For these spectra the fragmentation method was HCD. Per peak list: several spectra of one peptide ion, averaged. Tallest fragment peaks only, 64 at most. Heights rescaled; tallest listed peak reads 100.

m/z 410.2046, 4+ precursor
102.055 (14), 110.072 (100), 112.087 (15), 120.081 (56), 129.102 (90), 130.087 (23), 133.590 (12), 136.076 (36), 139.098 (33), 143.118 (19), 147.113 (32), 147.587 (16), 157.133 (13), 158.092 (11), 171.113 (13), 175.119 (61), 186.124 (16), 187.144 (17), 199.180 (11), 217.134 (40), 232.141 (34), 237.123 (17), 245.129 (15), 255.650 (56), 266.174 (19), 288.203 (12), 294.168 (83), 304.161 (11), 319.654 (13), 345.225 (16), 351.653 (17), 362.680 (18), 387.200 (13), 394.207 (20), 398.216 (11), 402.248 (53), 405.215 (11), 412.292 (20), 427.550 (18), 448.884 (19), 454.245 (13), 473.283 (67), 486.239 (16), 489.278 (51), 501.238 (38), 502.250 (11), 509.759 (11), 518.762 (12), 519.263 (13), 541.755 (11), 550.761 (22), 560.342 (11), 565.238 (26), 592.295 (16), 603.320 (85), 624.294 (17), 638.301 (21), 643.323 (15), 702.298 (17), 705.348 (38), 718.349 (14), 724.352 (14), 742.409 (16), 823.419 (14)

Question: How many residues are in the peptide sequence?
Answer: Number of residues: 13.

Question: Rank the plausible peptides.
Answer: RHPFEGVLHNM(ox)ER
Certainty: confident

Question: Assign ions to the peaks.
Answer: y1 at 175.119 | y2 at 304.161 | y4 at 565.238 | y5 at 702.298 | y5(2+) at 351.653 | y8(2+) at 486.239 | y9(2+) at 550.761 | y10(2+) at 624.294 | y11(3+) at 448.884 | b2 at 294.168 | b2(2+) at 147.587 | b6 at 724.352 | b6(2+) at 362.680 | b7 at 823.419 | y1-NH3 at 158.092 | y3-CH4SO at 387.200 | y4-CH4SO at 501.238 | y5-CH4SO at 638.301 | y5-CH4SO(2+) at 319.654 | y8-CH4SO(2+) at 454.245 | y9-CH4SO(2+) at 518.762 | y9-H2O(2+) at 541.755 | y10-CH4SO(2+) at 592.295 | a2 at 266.174 | precursor-CH4SO(4+) at 394.207 | Imm-E at 102.055 | Imm-H at 110.072 | Imm-R-NH3 at 112.087 | Imm-F at 120.081 | y4-CH4SO iso1 at 502.250 | y9-CH4SO(2+) iso1 at 519.263